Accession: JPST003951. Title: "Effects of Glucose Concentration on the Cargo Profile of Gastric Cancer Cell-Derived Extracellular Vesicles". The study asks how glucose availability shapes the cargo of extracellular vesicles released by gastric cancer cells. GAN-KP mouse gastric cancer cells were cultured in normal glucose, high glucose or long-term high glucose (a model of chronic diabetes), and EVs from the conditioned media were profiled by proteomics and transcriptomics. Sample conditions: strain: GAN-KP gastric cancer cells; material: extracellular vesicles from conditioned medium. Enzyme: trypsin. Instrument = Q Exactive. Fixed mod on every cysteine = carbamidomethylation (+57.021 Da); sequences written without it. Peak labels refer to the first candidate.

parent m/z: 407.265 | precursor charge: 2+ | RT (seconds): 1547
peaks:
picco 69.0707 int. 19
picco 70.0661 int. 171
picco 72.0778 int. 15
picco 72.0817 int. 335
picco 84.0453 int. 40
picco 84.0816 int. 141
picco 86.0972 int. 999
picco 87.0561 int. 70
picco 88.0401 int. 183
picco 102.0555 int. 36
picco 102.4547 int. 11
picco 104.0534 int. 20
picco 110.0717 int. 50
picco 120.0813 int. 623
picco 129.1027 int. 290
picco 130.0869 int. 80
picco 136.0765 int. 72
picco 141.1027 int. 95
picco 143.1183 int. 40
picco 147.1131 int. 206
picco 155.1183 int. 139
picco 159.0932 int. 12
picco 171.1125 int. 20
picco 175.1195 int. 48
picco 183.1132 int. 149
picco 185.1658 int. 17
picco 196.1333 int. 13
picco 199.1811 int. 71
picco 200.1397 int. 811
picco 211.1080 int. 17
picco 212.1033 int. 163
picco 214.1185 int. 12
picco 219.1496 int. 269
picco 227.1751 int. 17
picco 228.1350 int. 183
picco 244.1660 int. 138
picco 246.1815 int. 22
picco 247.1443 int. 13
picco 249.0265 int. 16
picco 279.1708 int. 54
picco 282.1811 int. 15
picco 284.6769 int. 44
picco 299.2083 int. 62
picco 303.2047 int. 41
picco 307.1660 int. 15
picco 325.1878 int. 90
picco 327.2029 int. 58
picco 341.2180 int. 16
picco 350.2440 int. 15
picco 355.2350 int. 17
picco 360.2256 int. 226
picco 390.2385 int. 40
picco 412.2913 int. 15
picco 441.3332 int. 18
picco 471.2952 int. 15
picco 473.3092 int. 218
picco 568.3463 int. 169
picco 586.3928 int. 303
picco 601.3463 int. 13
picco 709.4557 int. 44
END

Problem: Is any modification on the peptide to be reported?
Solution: Modifications to report: none.

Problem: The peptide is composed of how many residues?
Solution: The peptide has 8 residues.

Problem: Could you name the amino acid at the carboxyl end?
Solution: Lysine, K.

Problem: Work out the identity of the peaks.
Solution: y1 +K (147.1131), y2 +V (246.1815), y3 +G (303.2047), y4 +G (360.2256), y5 +L (473.3092), y6 +I (586.3928), y7++ +I (350.2440), b2 +NI (228.1350), b3 +I (341.2180), b6 +LGG (568.3463), y1-H2O (129.1027), y1-NH3 (130.0869), b2-NH3 (211.1080), a1 (87.0561), a2 (200.1397), int. LG-CO (143.1183), int. LG (171.1125), int. II-CO (199.1811), int. GGV (214.1185), int. II (227.1751), int. LGGV (327.2029), imm(V) (72.0817), imm(K-NH3) (84.0816), imm(L/I) (86.0972)

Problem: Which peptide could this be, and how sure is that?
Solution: NIILGGVK
Estimated confidence: near certain

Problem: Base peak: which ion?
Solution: Assignment for m/z 86.0972: imm(L/I), i.e. the immonium ion of leucine or isoleucine.

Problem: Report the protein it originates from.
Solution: Ubiquitin-like modifier-activating enzyme 1 Y (Uba1y, P31254), residues 89 to 96 (other genes whose proteins hold it: 2).